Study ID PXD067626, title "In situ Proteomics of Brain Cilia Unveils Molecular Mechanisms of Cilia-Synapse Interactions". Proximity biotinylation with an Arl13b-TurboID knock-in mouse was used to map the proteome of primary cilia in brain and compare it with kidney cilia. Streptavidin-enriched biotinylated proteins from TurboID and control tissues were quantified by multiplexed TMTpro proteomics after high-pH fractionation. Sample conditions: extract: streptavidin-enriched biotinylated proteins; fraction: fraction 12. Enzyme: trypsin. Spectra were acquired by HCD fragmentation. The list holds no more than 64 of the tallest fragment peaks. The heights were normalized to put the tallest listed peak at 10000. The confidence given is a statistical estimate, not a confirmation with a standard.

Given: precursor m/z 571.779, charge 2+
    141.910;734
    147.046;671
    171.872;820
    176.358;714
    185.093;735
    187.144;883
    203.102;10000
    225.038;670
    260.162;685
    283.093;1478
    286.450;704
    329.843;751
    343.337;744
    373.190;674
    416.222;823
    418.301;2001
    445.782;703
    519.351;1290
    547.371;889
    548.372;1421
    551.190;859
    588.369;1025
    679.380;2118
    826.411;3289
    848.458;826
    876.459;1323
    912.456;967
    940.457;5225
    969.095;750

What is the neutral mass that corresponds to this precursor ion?
1141.543 Da, the result of (m/z minus 1.00728) times 2.

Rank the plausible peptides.
[+304.2071]-ITC[+57.0215]M[+15.9949]NPS 99%

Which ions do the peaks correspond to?
203.102: y2, 940.457: b5, 826.411: b4, 679.380: b3, 418.301: b1, 876.459: b5-CH4SO, 519.351: b2, 185.093: y2-H2O

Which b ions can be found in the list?
b1, b2, b3, b4 and b5.

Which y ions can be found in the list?
y2.